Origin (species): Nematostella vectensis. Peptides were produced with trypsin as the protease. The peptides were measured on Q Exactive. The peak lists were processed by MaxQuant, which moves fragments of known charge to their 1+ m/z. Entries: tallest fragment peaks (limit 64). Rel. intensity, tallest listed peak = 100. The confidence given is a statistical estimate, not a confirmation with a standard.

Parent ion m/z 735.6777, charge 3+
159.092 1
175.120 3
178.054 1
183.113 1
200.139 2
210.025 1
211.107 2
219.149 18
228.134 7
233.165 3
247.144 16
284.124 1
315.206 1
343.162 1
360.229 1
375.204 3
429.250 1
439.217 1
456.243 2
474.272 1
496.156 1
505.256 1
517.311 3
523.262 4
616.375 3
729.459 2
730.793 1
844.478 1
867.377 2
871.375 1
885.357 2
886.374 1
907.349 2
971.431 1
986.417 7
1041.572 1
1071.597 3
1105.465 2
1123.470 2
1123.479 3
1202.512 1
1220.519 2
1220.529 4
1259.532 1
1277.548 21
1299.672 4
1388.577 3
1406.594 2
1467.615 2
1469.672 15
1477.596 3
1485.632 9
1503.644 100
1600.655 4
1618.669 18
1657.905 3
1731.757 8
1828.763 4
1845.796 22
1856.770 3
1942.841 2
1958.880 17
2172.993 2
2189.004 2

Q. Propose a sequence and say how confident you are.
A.
- VFINLDPEGPHTC(cam)GYC(cam)GLR, very high, 99%

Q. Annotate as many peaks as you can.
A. 175.120 = y1 +R; 505.256 = y4 +C(cam)GL; 986.417 = y8; 1123.479 = y9 +H; 1220.529 = y10 +P; 1277.548 = y11 +G; 1406.594 = y12 +E; 1503.644 = y13 +P; 1618.669 = y14 +D; 1731.757 = y15 +L; 1845.796 = y16 +N; 1958.880 = y17 +I; 247.144 = b2 +VF; 360.229 = b3 +I; 474.272 = b4 +N; 1105.465 = y9-H2O; 1202.512 = y10-H2O; 1259.532 = y11-H2O; 1388.577 = y12-H2O; 1485.632 = y13-H2O; 1600.655 = y14-H2O; 1828.763 = y16-NH3; 971.431 = y17-NH3++; 219.149 = a2; 200.139 = int(IN-CO); 228.134 = int(IN); 284.124 = int(PEG); 343.162 = int(NLD); 375.204 = int(FIN); 456.243 = int(INLD)

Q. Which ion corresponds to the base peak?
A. m/z 1503.644 is labelled y13, which refers to the last 13 residues (PEGPHTCGYCGLR), charge 1+.

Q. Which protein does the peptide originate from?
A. Complex I-13kD-A (NEMVEDRAFT_v1g90763, A7RRE7), residues 70 to 88.